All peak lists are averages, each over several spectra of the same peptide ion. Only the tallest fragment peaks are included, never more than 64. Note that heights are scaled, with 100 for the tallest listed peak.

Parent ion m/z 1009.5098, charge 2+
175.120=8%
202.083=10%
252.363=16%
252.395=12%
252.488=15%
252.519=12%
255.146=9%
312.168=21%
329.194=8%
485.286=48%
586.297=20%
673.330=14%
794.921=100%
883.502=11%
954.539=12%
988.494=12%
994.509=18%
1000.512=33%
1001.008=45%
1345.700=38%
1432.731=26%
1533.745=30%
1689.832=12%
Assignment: SNLDRSPMYAGVIEGVGPR (0.99)
PTMs: none
Fragment annotation: y15++ at 794.921, y5 at 485.286, prec-NH3++ at 1001.008, y13 at 1345.700, prec-H2O++ at 1000.512, b14 at 1533.745, y14 at 1432.731, y3-NH3 at 312.168, b5 at 586.297, b6 at 673.330, b16 at 1689.832, y10 at 954.539, y9 at 883.502, b2 at 202.083, y2-NH3 at 255.146, y1 at 175.120, y3 at 329.194

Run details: organism=Escherichia coli. These are HCD spectra.